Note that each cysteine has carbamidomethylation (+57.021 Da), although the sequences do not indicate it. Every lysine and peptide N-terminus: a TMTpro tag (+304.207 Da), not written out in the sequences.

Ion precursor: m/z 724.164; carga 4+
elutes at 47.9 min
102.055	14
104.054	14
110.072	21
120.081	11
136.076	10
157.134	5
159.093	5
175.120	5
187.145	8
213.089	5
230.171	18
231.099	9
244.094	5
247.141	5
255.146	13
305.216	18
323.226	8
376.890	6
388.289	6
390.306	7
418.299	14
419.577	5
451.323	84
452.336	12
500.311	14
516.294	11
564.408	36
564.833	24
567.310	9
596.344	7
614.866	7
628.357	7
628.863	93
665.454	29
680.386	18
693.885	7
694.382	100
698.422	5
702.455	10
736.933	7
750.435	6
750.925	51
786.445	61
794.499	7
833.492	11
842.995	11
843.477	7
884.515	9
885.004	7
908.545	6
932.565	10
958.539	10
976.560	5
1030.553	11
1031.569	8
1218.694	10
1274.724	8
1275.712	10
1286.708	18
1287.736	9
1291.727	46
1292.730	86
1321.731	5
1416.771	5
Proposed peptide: FDKEQMIALTEANETLK
Certainty: 99%
Alternative assignments: none found
Theoretical neutral mass: 2892.6088 Da
Intensity explained: 55%
Cleavages seen: 13 of 16
Protein match: Golgin subfamily A member 3 (Golga3, P55937)
Position in protein: 937-953
Stretches of unproven order: F1-D2, T10-A12
Assigned peaks:
| m/z | ion |
|---|---|
| 102.06 | E immonium |
| 104.05 | M immonium |
| 120.08 | F immonium |
| 213.09 | internal TE-H2O |
| 231.10 | internal TE |
| 244.09 | internal NE |
| 305.22 | cleaved tag |
| 451.32 | y1 |
| 500.31 | b3 2+ |
| 564.41 | y2 |
| 564.83 | b4 2+ |
| 567.31 | b2 |
| 628.86 | b5 2+ |
| 665.45 | y3 |
| 694.38 | b6 2+ |
| 750.93 | b7 2+ |
| 786.45 | b8 2+ |
| 794.50 | y4 |
| 843.00 | b9 2+ |
| 885.00 | b10-NH3 2+ |
| 908.55 | y5 |

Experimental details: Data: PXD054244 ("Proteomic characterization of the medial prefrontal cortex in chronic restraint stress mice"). Species: Mus musculus. Experimental condition: material: medial prefrontal cortex. Protease used: trypsin. Acquired on Orbitrap Fusion Lumos.